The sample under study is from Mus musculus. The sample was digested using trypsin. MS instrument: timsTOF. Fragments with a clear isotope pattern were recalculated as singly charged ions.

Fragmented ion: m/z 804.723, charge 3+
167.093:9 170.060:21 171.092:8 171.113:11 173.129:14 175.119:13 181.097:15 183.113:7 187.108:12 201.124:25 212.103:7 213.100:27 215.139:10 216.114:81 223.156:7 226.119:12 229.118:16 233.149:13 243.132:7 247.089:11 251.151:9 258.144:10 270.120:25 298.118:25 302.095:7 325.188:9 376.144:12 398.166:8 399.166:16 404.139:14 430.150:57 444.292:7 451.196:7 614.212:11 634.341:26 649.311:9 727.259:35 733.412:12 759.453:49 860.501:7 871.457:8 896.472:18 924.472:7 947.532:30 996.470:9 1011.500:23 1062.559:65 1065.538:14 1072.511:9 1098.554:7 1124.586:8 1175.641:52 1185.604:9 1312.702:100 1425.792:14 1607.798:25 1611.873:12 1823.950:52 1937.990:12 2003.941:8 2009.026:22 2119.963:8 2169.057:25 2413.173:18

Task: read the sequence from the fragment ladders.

The precursor, m/z 804.723 with charge state 3+, has neutral mass 2411.147 Da.

y ions read from the C-terminal end; the starting point is water plus a proton (19.018):
y1 175.119: +156.101 = R
y? 444.292: +269.173 = a gap that fits L/I + R (order open)
y? 759.453: +315.161 = a gap, not read here
y? 860.501: +101.048 = T
y? 947.532: +87.031 = S
y? 1062.559: +115.027 = D
y? 1175.641: +113.082 = L/I
y? 1312.702: +137.061 = H
y? 1425.792: +113.090 = L/I
y? 1611.873: +186.081 = W
y? 1823.950: +212.077 = a gap that fits D + P (order open)
y? 1937.990: +114.040 = N
y? 2009.026: +71.036 = A
y? 2169.057: +160.031 = C(+57.02)
Interval from the last y ion to the full peptide (MH+): 243.10 = W with the terminal +57.02

Sequence with mass gaps: (cam)-WC(cam)AN[gap 212.077]WLHLDST[gap 315.161][gap 269.173]R. Any L could be I.

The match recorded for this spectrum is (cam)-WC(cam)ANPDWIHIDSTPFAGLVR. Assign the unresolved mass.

The gap of 212.077 is PD, calculated 212.080.
The gap of 315.161 is PFA, calculated 315.158.
The gap of 269.173 is GLV, calculated 269.174.
Peptide mass: 2411.148 Da (calculated).

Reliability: 0.85
Assigned peaks: 171.113: int. GL, 175.119: y1, 201.124: int. ID-CO, 212.103: int. NP, 216.114: a1, 223.156: int. IH-CO, 229.118: int. ID, 251.151: int. IH, 376.144: a2, 398.166: int. ANPD, 399.166: int. PDW, 404.139: b2, 444.292: y4, 649.311: int. PDWIH, 759.453: y7, 860.501: y8, 947.532: y9, 1062.559: y10, 1175.641: y11, 1312.702: y12, 1425.792: y13, 1611.873: y14, 1823.950: y16, 1937.990: y17, 2009.026: y18, 2169.057: y19